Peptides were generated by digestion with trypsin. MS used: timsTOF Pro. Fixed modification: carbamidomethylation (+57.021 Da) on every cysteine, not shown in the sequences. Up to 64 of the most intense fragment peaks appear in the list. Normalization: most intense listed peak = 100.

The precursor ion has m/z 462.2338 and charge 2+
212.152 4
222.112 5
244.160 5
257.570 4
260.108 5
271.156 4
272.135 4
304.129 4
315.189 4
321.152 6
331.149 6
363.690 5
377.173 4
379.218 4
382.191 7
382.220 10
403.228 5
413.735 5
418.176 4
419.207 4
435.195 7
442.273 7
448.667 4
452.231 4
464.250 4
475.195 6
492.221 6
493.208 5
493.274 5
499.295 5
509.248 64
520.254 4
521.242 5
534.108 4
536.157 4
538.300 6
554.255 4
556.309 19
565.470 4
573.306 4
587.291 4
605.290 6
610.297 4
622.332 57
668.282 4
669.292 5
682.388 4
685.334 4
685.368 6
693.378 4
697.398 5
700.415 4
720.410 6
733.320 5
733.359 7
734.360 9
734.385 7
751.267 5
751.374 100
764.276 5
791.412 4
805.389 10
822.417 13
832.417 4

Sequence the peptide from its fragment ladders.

A neutral mass of 922.453 Da follows from the precursor at m/z 462.2338 with charge 2+.

Series: y; read from: C-terminus; start: water plus a proton (19.018):
y? 452.231: +433.213 = an unassigned stretch
y? 509.248: +57.017 = G
y? 622.332: +113.084 = L/I
y? 751.374: +129.042 = E
y? 822.417: +71.043 = A
Remaining mass between the last y ion and MH+: 101.04 = T

The steps fix TAELG(433.213 Da), where a mass stands for residues that they leave open. Mass does not tell L from I, so L stands for either.

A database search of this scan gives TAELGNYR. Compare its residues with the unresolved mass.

433.213 = NYR (calculated 433.207)
Total: 922.451 Da calculated, 922.453 Da from the precursor.

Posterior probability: 99%
Fragment annotation: 452.231 -> y3 | 492.221 -> y4-NH3 | 509.248 -> y4 | 622.332 -> y5 | 733.359 -> y6-H2O | 751.374 -> y6 | 805.389 -> y7-NH3 | 822.417 -> y7